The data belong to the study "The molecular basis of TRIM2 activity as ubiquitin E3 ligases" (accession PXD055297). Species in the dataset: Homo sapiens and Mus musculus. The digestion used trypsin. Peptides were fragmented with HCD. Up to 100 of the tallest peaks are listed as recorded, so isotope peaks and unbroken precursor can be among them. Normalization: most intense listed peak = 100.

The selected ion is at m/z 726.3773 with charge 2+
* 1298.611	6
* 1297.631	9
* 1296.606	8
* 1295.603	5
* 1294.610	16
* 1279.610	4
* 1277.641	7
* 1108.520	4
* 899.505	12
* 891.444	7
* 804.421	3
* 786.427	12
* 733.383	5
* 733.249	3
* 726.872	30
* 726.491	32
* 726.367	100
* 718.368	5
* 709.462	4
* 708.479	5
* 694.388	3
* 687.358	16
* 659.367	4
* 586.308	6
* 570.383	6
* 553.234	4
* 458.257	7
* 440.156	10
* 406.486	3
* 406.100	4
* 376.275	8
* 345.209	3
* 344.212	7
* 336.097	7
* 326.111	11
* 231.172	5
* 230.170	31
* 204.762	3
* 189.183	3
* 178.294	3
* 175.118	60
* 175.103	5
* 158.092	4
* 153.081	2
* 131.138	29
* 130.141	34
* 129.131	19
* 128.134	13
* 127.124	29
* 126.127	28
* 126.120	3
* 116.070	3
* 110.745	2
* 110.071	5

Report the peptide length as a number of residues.
The peptide has 10 residues.

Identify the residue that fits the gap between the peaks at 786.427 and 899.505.
The interval measures 113.078 and matches leucine or isoleucine (L/I), residue mass 113.084.

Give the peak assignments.
reporter ion: 126.12
reporter ion: 126.13
reporter ion: 127.12
reporter ion: 128.13
reporter ion: 129.13
reporter ion: 130.14
reporter ion: 131.14
y(1)-NH3: 158.09
y(1): 175.12
whole tag: 230.17
whole tag iso1: 231.17
y(2): 326.11
b(1): 344.21
y(3): 440.16
b(2): 458.26
y(4): 553.23
a(4): 659.37
b(4): 687.36
b(5): 786.43
b(6): 899.51
y(9): 1108.52
b(9): 1277.64

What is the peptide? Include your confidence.
  (+229.16)-NNTQVLINC(+47.98)R, 90%

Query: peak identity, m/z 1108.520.
The ion y(9) gives the peak at m/z 1108.520; it corresponds to the last 9 residues (NTQVLINCR), charge 1+.

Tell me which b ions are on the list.
b1, b2, b4, b5, b6 and b9.

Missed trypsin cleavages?
There are none.

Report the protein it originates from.
Small nuclear ribonucleoprotein Sm D2 (SNRPD2, P62316, Homo sapiens), residues 38 to 47.